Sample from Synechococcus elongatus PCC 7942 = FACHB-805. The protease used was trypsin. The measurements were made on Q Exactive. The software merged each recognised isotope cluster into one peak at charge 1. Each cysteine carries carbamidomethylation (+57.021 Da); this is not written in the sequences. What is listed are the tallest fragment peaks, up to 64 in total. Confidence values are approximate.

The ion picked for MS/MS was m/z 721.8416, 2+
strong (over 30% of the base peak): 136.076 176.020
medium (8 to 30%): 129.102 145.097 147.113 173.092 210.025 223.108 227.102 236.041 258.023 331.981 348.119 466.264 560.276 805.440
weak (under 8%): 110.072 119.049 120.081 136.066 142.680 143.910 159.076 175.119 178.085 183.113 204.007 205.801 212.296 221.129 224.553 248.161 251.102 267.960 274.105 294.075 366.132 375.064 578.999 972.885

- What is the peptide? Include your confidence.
  1. YSDASNPEIAFTK, 99%

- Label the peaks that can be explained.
  120.081 -> imm(F), 129.102 -> y1-H2O+, 136.076 -> imm(Y), 147.113 -> y1+, 159.076 -> int AS, 223.108 -> a2+, 227.102 -> int PE, 248.161 -> y2+, 251.102 -> b2+, 274.105 -> int SDA, 348.119 -> b3-H2O+, 366.132 -> b3+, 466.264 -> y4+, 805.440 -> y7+

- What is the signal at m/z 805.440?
  The identity of the m/z 805.440 peak is y7+: the last 7 residues (PEIAFTK), charge 1+.

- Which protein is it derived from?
  Leucine--tRNA ligase (leuS, Q31LW9), residues 523 to 535; the same sequence is also encoded elsewhere (other genes: 1).